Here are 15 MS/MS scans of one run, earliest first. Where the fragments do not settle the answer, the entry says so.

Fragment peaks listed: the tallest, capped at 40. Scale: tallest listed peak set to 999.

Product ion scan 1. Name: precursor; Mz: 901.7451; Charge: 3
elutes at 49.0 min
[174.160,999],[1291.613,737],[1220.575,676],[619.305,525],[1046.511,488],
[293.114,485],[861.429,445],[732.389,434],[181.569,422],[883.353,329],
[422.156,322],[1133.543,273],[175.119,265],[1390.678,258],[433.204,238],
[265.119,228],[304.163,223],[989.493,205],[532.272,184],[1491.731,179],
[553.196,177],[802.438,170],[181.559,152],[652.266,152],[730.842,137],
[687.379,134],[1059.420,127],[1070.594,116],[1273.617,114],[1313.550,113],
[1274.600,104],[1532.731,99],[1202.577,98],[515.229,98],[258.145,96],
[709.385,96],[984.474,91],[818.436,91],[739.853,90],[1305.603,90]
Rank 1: YEEMVENM(ox)K(ac)TVASSGQELSVEER (almost certain)
Modified residues: oxidation on M8 and acetylation on K9
Molecular formula: C111H179N29O45S2
Fragment matches:
  1291.613 y12
  1220.575 y11
  619.305 y5
  1046.511 y9
  293.114 b2
  861.429 y7
  732.389 y6
  422.156 b3
  1133.543 y10
  175.119 y1
  1390.678 y13
  433.204 y3
  265.119 a2
  304.163 y2
  989.493 y8
  532.272 y4
  1491.731 y14
  553.196 b4
  652.266 b5
  1313.550 b10
  258.145 int. VAS

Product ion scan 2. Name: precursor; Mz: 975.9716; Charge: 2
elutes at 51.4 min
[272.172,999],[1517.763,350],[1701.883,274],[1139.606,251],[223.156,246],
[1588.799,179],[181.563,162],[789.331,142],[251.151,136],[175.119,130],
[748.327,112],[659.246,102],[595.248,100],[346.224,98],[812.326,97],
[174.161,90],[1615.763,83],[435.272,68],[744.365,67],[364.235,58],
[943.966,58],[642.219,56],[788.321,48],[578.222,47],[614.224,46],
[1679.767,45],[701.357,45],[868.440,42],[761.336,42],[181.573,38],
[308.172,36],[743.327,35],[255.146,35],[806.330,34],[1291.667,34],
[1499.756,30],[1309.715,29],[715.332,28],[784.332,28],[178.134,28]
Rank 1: (ac)-M(ox)GEEHK(ac)PLLDASGVDPR (highly likely)
Modified residues: acetylation on the N-terminus, oxidation on M1 and acetylation on K6
Molecular formula: C82H131N23O30S
Fragment matches:
  272.172 y2
  1139.606 y11
  175.119 y1
  748.327 b6-CH4SO
  812.326 b6
  1615.763 b15-CH4SO
  943.966 precursor-CH4SO++
  642.219 b5
  578.222 b5-CH4SO
  614.224 a5
  1679.767 b15
  701.357 y7
  255.146 y2-NH3
  1309.715 y12
  784.332 a6

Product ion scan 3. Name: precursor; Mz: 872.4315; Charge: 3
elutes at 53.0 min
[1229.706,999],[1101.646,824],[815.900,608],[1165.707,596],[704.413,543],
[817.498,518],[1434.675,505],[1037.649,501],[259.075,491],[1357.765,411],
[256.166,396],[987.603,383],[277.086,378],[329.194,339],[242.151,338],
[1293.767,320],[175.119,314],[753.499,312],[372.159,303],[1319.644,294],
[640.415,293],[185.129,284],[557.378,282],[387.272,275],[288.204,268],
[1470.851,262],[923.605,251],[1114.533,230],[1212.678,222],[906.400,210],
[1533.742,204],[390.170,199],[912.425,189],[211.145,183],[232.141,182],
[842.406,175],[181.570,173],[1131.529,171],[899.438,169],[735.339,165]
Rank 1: LAAVAVNYAK(ac)AGAHC(cam)VAPSDM(ox)IDGR (about even)
Fragment matches:
  256.166 b3
  175.119 y1
  185.129 b2
  906.400 y8
  232.141 y2
  842.406 y8-CH4SO

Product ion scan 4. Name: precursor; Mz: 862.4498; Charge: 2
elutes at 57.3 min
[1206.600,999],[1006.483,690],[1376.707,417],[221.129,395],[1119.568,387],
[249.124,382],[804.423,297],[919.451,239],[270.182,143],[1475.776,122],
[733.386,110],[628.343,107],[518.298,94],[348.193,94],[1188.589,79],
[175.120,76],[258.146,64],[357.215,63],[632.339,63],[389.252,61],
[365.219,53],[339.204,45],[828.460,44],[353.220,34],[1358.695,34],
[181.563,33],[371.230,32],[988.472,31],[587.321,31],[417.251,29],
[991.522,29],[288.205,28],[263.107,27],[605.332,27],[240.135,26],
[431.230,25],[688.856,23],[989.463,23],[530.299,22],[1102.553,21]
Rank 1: TFVK(ac)SLSDATNETLR (almost certain)
Modified residues: acetylation on K4
Molecular formula: C74H122N20O27
Fragment matches:
  1206.600 b11
  1006.483 y9
  1376.707 y12
  221.129 a2
  1119.568 y10
  249.124 b2
  804.423 y7
  919.451 y8
  270.182 int. VK(ac)
  1475.776 y13
  733.386 y6
  518.298 b4
  348.193 b3
  1188.589 b11-H2O
  175.120 y1
  258.146 int. K(ac)S
  357.215 int. VK(ac)S
  632.339 y5
  389.252 y3
  339.204 int. VK(ac)S-H2O
  353.220 int. K(ac)SL-H2O
  1358.695 y12-H2O
  371.230 int. K(ac)SL
  988.472 y9-H2O
  587.321 b5-H2O
  417.251 int. FVK(ac)
  991.522 b9
  288.205 y2
  605.332 b5
  240.135 int. K(ac)S-H2O
  688.856 y12++
  989.463 y9-NH3

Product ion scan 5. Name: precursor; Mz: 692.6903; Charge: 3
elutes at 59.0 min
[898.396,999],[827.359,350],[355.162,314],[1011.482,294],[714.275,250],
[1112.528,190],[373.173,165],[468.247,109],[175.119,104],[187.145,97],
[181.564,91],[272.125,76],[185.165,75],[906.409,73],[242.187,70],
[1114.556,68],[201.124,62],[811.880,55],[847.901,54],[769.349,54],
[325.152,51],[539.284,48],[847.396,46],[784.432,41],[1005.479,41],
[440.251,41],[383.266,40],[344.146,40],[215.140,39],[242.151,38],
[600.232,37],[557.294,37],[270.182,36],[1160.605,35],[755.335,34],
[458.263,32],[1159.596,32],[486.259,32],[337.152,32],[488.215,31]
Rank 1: LVK(ac)ALEDIM(ox)VHYDNTTR (highly likely)
Modified residues: acetylation on K3 and oxidation on M9
Molecular formula: C90H146N24O30S
Fragment matches:
  175.119 y1
  185.165 a2
  906.409 y7
  811.880 y13++
  847.901 y14++ M+1
  769.349 y6
  847.396 y14++
  1005.479 y8
  383.266 b3
  755.335 y12++

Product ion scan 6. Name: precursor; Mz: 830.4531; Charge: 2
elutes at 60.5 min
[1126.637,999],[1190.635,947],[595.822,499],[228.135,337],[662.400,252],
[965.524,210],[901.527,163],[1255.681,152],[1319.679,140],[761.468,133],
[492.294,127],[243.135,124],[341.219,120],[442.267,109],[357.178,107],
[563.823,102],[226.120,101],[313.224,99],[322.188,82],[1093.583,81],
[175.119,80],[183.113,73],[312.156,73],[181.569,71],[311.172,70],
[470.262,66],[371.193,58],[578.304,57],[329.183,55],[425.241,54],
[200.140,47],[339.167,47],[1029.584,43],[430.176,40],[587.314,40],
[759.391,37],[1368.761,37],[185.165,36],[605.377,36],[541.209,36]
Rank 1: AGVLEPQGM(ox)VGIK(ac)FR (almost certain)
Modified residues: oxidation on M9 and acetylation on K13
Molecular formula: C74H122N20O21S
Fragment matches:
  1126.637 y10-CH4SO
  1190.635 y10
  595.822 y10++
  228.135 b3
  662.400 y5
  965.524 y8
  901.527 y8-CH4SO
  1255.681 y11-CH4SO
  1319.679 y11
  761.468 y6
  492.294 y3
  243.135 int. LE
  341.219 b4
  442.267 a5
  563.823 y10-CH4SO++
  226.120 int. PQ
  313.224 a4
  322.188 y2
  1093.583 y9
  175.119 y1
  470.262 b5
  200.140 a3
  1029.584 y9-CH4SO
  430.176 int. PQGM(ox)
  587.314 y10-NH3++
  1368.761 y12-CH4SO
  605.377 y4

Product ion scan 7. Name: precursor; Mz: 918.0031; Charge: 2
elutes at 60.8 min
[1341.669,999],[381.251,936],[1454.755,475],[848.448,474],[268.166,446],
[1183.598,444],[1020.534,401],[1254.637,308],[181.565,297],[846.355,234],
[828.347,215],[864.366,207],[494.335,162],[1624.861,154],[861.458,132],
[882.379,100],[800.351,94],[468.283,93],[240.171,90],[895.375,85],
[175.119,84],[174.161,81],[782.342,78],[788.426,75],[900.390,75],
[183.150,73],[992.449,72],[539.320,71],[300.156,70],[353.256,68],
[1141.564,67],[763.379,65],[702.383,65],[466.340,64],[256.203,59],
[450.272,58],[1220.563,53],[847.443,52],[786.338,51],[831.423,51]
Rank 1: IPK(ac)ISAYTAPLSTTSSR (almost certain)
Modified residues: acetylation on K3
Molecular formula: C81H135N21O27
Fragment matches:
  1341.669 y13
  381.251 b3
  1454.755 y14
  848.448 y8
  268.166 int. PK(ac)
  1183.598 y11
  1020.534 y10
  1254.637 y12
  494.335 b4
  1624.861 y15
  861.458 y16++
  468.283 int. PK(ac)IS
  240.171 int. PK(ac)-CO
  175.119 y1
  183.150 a2
  539.320 int. PK(ac)ISA
  353.256 a3
  702.383 int. PK(ac)ISAY
  466.340 a4
  831.423 y8-NH3

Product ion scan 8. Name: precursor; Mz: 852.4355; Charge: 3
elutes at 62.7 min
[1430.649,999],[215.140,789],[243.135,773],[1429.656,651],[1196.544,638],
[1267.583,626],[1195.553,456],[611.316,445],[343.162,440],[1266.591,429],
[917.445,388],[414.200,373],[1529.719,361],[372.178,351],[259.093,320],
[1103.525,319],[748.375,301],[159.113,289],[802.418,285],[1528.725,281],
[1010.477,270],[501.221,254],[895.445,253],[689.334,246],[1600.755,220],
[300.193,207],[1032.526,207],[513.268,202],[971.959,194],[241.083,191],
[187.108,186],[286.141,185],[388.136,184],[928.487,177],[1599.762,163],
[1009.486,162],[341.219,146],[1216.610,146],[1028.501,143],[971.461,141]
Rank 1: SVLASTSADHTVK(ac)LWDLNSGNAAR (highly likely)
Modified residues: acetylation on K13
Molecular formula: C109H175N33O38
Fragment matches:
  917.445 y9
  1103.525 y10
  159.113 a2
  802.418 y8
  689.334 y7
  300.193 b3
  187.108 b2
  1216.610 y11

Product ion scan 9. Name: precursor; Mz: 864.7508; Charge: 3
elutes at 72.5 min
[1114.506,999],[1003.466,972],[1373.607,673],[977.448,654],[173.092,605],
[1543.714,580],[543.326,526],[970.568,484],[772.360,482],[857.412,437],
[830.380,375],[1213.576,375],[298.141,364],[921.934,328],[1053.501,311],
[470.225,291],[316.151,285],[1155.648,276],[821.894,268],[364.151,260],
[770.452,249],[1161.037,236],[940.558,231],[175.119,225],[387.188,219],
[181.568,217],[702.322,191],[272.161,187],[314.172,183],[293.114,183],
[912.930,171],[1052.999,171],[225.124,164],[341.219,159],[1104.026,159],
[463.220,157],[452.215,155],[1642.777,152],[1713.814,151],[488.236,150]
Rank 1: TAVDTVYEAVK(ac)C(cam)VHFQNSYYR (almost certain)
Modified residues: acetylation on K11 and carbamidomethylation on C12
Molecular formula: C116H170N30O36S
Fragment matches:
  1114.506 y8
  1003.466 y15++
  1373.607 y10
  977.448 y7
  173.092 b2
  1543.714 y11
  772.360 y11++
  857.412 y13++
  830.380 y6
  1213.576 y9
  298.141 int. VDT-H2O
  921.934 y14++
  1053.501 y16++ M+1
  470.225 b5-H2O
  316.151 int. VDT
  821.894 y12++
  364.151 int. YEA
  1161.037 y18++
  175.119 y1
  387.188 b4
  702.322 y5
  272.161 b3
  293.114 int. YE
  912.930 y14-H2O++
  1052.999 y16++
  341.219 int. AVK(ac)
  463.220 int. VYEA
  1642.777 y12
  1713.814 y13
  488.236 b5

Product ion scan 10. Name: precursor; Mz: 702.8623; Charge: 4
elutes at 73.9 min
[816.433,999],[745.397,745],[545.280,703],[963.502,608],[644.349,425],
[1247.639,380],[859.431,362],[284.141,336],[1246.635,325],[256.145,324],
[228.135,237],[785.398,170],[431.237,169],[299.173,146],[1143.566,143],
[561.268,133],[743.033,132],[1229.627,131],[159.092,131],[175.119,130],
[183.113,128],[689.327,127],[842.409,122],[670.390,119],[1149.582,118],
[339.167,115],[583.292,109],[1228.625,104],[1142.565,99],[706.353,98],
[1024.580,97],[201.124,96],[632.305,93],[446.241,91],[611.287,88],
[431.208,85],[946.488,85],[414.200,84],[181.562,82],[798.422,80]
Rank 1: EVQIIFSGHEVPGEGEHK(ac)IMNFIR (about even)
Fragment matches:
  785.398 y13++
  1229.627 y9
  175.119 y1
  339.167 b3-H2O
  201.124 a2

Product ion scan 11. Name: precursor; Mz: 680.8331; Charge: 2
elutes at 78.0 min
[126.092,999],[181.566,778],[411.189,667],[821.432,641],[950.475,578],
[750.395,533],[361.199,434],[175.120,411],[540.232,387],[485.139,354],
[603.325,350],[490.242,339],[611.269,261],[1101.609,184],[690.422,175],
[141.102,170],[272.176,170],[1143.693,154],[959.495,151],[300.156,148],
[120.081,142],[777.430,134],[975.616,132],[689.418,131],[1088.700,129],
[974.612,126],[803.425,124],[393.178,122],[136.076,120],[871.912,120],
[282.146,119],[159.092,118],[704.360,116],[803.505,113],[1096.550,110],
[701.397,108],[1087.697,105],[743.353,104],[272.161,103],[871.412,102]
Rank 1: (pyro)-QEK(ac)EAFLEWR (almost certain)
Modified residues: cyclisation to pyroglutamate on the N-terminus and acetylation on K3
Molecular formula: C63H89N15O19
Fragment matches:
  126.092 imm. K(ac)-NH3
  411.189 b3
  821.432 y6
  950.475 y7
  750.395 y5
  361.199 y2
  175.120 y1
  540.232 b4
  603.325 y4
  490.242 y3
  611.269 b5
  300.156 int. EK(ac)
  120.081 imm. F
  803.425 y6-H2O
  393.178 b3-H2O
  282.146 int. EK(ac)-H2O
  159.092 imm. W
  272.161 int. EK(ac)-CO

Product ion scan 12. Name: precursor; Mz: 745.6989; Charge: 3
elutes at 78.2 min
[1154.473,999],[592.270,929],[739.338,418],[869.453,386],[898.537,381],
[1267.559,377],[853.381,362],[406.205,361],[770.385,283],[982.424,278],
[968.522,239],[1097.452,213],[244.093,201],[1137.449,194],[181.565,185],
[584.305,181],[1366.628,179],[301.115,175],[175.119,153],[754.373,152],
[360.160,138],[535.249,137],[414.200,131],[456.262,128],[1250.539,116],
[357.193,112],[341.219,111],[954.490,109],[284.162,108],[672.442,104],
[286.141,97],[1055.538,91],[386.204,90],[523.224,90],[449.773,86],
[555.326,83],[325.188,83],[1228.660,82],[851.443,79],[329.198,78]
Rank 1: DQGIK(ac)WVVIGDENFGEGSSR (almost certain)
Modified residues: acetylation on K5
Molecular formula: C97H147N27O34
Fragment matches:
  1154.473 y11
  592.270 y6
  739.338 y7
  869.453 b7
  1267.559 y12
  853.381 y8
  406.205 y4
  770.385 b6
  982.424 y9
  968.522 b8
  1097.452 y10
  244.093 b2
  1137.449 y11-NH3
  584.305 b5
  1366.628 y13
  301.115 b3
  175.119 y1
  535.249 y5
  414.200 b4
  456.262 int. K(ac)WV
  1250.539 y12-NH3
  357.193 int. K(ac)W
  341.219 int. GIK(ac)
  286.141 int. IGD
  386.204 a4
  555.326 int. K(ac)WVV
  851.443 b7-H2O
  329.198 int. K(ac)W-CO

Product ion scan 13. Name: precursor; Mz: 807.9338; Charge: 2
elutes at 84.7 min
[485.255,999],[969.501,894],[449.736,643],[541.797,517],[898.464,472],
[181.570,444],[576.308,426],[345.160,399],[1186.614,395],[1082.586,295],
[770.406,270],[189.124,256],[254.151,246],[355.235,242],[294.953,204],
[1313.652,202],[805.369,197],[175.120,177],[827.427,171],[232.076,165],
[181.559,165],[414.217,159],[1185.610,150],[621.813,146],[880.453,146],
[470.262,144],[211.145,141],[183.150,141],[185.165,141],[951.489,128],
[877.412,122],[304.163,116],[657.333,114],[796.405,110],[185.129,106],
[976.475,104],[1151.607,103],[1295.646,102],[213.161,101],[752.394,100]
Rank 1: IAK(ac)DGSGVGAALC(cam)ALVA (about even) / LAK(ac)DGSGVGAALC(cam)ALVA (about even)
Fragment matches, taking the likeliest candidate:
  485.255 b11++
  969.501 b11
  449.736 b10++
  541.797 b12++
  898.464 b10
  345.160 int. ALC(cam)
  1082.586 b12
  770.406 b8
  189.124 y2
  355.235 b3
  1313.652 b14
  827.427 b9
  232.076 int. C(cam)A
  414.217 b9++
  621.813 b13++
  880.453 b10-H2O
  470.262 b4
  185.165 int. LV-CO
  951.489 b11-H2O
  657.333 b14++
  185.129 b2
  1295.646 b14-H2O
  213.161 int. LV
  752.394 b8-H2O

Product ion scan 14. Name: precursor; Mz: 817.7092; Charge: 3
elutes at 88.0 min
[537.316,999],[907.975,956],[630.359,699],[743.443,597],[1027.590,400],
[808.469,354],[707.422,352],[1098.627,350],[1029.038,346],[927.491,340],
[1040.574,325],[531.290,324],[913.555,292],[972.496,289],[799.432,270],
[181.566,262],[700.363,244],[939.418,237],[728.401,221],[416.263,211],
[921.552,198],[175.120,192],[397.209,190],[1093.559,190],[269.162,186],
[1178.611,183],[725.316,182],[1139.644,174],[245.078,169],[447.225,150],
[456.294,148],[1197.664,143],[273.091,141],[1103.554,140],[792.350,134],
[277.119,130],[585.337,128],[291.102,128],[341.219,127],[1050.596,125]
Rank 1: (ac)-M(ox)TLPESK(ac)DFSYLFSDETNAR (about even)
Fragment matches:
  939.418 y8
  175.120 y1
  273.091 b2-H2O
  792.350 y7
  291.102 b2

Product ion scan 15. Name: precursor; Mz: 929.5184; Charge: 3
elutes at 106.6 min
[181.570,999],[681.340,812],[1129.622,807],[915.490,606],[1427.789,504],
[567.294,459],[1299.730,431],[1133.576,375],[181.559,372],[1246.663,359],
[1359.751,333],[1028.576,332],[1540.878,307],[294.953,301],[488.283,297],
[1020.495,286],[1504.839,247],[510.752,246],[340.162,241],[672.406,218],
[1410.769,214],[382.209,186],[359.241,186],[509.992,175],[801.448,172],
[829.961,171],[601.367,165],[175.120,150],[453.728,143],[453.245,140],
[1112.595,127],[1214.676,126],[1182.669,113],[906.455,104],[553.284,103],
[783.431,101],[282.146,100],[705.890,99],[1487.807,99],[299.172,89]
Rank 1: (ac)-M(ox)LHLQPQNLLIQK(ac)TLNEAIEALR (almost certain)
Modified residues: acetylation on the N-terminus, oxidation on M1 and acetylation on K13
Molecular formula: C123H208N34O37S
Fragment matches:
  681.340 b5
  1129.622 y10
  915.490 y8
  1427.789 y12
  567.294 b9++
  1299.730 y11
  1133.576 b9
  1246.663 b10
  1359.751 b11
  1028.576 y9
  1540.878 y13
  488.283 y4
  1020.495 b8
  510.752 b8++
  340.162 int. PQN
  672.406 y6
  1410.769 y12-NH3
  359.241 y3
  801.448 y7
  601.367 y5
  175.120 y1
  453.728 b7++
  453.245 int. PQNL
  1112.595 y10-NH3
  1182.669 b10-CH4SO
  906.455 b7
  553.284 b4
  783.431 y7-H2O
  705.890 y12-NH3++
  1487.807 b12
  299.172 int. QK(ac)

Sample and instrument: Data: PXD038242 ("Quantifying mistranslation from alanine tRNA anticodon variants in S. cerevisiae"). Organism of origin: Saccharomyces cerevisiae. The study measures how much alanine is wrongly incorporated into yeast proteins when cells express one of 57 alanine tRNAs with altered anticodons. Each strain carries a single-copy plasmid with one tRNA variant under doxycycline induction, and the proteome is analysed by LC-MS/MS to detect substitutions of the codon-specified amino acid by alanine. Sample conditions: material: cells; medium: medium lacking leucine and uracil. The protein sample was treated with trypsin for digestion. For these measurements the instrument was Orbitrap Eclipse and fragmentation was done by HCD.